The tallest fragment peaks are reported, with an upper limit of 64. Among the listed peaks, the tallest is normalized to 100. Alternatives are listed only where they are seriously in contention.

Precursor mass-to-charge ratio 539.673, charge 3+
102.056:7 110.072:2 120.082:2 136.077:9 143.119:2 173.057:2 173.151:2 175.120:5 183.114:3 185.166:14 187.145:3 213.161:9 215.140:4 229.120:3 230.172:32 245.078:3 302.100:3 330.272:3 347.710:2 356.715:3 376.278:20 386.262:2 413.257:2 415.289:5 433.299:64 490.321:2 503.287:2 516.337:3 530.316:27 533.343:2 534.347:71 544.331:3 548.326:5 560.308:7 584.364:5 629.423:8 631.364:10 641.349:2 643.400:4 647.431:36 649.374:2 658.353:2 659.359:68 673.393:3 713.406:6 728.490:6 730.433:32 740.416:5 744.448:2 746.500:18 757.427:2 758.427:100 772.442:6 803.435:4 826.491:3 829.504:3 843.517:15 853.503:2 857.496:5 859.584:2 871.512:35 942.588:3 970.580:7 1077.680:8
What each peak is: 376.278 y1 | 433.299 y2 | 534.347 y3 | 647.431 y4 | 746.500 y5 | 859.584 y6 | 415.289 b2 | 530.316 b3 | 659.359 b4 | 758.427 b5 | 871.512 b6 | 970.580 b7 | 516.337 y3-H2O | 629.423 y4-H2O | 728.490 y5-H2O | 641.349 b4-H2O | 740.416 b5-H2O | 853.503 b6-H2O | 330.272 a1 | 631.364 a4 | 730.433 a5 | 843.517 a6 | 942.588 a7 | 173.057 internal GD | 185.166 internal VI-CO | 187.145 internal LT-CO | 213.161 internal VI | 215.140 internal LT | 229.120 internal EV | 245.078 internal DE | 302.100 internal GDE | 102.056 imm. E | 230.172 tag ion
Candidate: K(+229.16)GDEVIVLTGK(+229.16)
Probability: 95%
Competing matches: none in contention
Modified residues: a TMT 6/10/11-plex tag on K1 and a TMT 6/10/11-plex tag on K11
Matched intensity: 85%
Backbone bonds with an ion: 9 of 10
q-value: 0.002
Observed mass: 1615.997 Da
Residues whose order the peaks leave open: K1-G2

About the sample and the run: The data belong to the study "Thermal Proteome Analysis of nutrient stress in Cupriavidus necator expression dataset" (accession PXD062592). Biological source: Cupriavidus necator H16. Conditions of this sample: strain: H16; material: cells. Protein cleavage by trypsin. Acquisition instrument: Q Exactive. Charge deconvolution was applied to those fragments whose charge was readable.